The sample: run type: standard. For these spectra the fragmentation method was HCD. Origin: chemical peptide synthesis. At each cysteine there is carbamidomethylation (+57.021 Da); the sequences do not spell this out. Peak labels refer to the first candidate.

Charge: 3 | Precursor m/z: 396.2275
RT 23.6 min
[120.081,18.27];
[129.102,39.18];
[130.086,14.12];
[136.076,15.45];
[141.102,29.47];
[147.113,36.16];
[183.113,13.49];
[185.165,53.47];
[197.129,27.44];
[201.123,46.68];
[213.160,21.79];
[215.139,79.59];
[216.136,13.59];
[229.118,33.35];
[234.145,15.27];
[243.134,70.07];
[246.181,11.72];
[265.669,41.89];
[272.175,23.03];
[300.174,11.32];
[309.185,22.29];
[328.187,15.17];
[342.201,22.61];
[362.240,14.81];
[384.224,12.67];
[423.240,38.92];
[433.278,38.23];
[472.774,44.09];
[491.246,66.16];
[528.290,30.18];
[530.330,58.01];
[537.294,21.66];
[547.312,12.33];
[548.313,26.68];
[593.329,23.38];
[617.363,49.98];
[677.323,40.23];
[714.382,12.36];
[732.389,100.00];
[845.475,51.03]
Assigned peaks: 147.11: y1 | 362.24: y3 | 433.28: y4 | 530.33: y5 | 265.67: y5++ | 617.36: y6 | 309.19: y6++ | 732.39: y7 | 845.48: y8 | 423.24: y8++ | 472.77: y9++ | 537.29: y10++ | 243.13: b2 | 342.20: b3 | 129.10: y1-H2O | 130.09: y1-NH3 | 714.38: y7-H2O | 528.29: y10-H2O++ | 215.14: a2 | 185.17: VL-CO internal | 201.12: EV-CO internal | 213.16: VL internal | 216.14: SK internal | 229.12: EV internal | 328.19: VLD internal | 384.22: PASK internal
Assignment: IEVLDSPASKK
Estimated probability: 0.99
Modified residues: none
Elemental formula: C52H91N13O18
Theoretical neutral mass: 1185.6605 Da
Explained intensity: 75%
Precursor neutral mass: 1185.661 Da